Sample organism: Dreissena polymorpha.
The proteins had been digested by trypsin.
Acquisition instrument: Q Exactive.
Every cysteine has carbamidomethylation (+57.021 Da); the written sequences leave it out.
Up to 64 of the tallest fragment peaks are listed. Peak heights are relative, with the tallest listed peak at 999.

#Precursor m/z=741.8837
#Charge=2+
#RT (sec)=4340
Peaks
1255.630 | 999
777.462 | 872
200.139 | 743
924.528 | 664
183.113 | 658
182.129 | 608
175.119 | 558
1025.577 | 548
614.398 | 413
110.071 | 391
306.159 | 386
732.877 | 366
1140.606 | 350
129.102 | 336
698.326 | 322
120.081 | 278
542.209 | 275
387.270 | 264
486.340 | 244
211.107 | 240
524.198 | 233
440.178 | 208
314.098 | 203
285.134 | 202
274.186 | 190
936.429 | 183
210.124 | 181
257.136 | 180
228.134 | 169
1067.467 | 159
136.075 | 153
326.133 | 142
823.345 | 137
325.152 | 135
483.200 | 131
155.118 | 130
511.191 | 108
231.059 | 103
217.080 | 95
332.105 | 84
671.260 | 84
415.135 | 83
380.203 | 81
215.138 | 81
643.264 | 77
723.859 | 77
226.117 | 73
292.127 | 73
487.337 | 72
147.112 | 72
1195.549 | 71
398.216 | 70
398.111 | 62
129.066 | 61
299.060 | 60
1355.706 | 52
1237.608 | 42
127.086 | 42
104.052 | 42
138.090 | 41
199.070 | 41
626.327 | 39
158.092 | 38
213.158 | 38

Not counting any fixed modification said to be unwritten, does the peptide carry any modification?
None.

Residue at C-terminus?
R, that is, arginine.

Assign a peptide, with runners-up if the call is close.
  QVDDTFYQVIVR, 99%

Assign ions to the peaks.
ion	m/z
y1	175.119
y2	274.186
y3	387.270
y4	486.340
y5	614.398
y6	777.462
y7	924.528
y8	1025.577
y9	1140.606
y10	1255.630
b2	228.134
y1-NH3	158.092
b2-H2O	210.124
b2-NH3	211.107
b3-H2O	325.152
b3-NH3	326.133
b4-H2O	440.178
b5-NH3	542.209
a2	200.139
prec-H2O^2	732.877
int(DT-H2O)	199.070
int(VI)	213.158
int(DT)	217.080
int(DD)	231.059
int(YQ)	292.127
imm. F	120.081
imm. Y	136.075

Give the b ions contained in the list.
b2.